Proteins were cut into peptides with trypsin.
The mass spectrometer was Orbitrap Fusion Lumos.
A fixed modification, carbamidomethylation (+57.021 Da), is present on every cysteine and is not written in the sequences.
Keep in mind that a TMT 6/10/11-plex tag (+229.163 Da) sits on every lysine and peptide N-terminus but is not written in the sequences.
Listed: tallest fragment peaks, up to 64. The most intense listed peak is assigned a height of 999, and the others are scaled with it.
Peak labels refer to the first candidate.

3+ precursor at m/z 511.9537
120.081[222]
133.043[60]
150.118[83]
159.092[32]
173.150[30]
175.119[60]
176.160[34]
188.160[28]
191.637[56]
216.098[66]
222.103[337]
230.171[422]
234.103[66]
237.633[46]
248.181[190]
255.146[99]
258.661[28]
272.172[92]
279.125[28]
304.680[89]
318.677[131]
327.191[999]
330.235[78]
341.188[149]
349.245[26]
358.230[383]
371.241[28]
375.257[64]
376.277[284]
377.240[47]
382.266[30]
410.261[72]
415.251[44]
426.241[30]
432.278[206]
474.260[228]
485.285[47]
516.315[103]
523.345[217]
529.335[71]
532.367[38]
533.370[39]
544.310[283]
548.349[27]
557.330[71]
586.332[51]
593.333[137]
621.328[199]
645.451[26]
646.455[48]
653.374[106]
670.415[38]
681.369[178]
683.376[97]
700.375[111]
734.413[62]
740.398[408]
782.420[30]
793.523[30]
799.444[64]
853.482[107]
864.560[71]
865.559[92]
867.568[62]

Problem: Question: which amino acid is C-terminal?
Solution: K, that is, lysine.

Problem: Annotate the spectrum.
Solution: {"120.081": "imm. F", "133.043": "imm. C(cam)", "159.092": "imm. W", "230.171": "intact tag", "330.235": "a(1)+", "341.188": "b(3)++", "358.230": "b(1)+", "376.277": "y(1)+", "426.241": "b(5)++", "516.315": "a(2)+", "523.345": "y(2)+", "544.310": "b(2)+", "653.374": "a(3)+", "681.369": "b(3)+", "683.376": "y(3)+", "740.398": "y(4)+", "853.482": "y(5)+"}

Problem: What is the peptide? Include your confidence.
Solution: QWHLGCFK (0.99)

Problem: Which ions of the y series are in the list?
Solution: y1, y2, y3, y4 and y5.

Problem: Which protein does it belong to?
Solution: Actin-binding LIM protein 1 (Ablim1, Q8K4G5), residues 245 to 252 (not unique: other genes encoding it, 1).